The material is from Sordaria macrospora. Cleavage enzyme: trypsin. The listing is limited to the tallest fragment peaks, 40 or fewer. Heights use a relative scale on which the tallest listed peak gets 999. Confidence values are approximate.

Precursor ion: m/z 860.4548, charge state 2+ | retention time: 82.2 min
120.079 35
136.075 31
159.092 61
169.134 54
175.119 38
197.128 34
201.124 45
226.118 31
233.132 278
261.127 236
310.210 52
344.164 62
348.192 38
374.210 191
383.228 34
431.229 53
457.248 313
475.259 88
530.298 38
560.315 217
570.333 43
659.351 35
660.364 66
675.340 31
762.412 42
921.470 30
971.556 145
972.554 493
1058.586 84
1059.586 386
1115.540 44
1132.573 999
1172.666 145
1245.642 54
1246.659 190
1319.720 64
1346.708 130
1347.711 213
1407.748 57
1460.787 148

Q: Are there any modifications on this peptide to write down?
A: Yes. To report: oxidation on M1.

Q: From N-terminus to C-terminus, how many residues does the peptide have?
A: It has 15 residues.

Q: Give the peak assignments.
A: 175.119: y1; 560.315: y5; 675.340: y6; 921.470: y8; 1132.573: y10; 1245.642: y11; 1346.708: y12; 261.127: b2; 374.210: b3; 475.259: b4; 1115.540: y10-NH3; 197.128: b2-CH4SO; 310.210: b3-CH4SO; 457.248: b4-H2O; 570.333: b5-H2O; 233.132: a2; 201.124: int(LS); 120.079: Imm-F; 1347.711: y12 isotope

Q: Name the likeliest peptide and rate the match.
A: M[+15.9949]ILTLPNFVDGQLSR (0.90)

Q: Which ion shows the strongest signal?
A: Ion y10 is the peak at m/z 1132.573: the last 10 residues (PNFVDGQLSR), charge 1+.

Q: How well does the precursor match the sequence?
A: The deviation from the calculated m/z of 860.4585 is -4.4 ppm.

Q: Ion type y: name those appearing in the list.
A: y1, y5, y6, y8, y10, y11 and y12.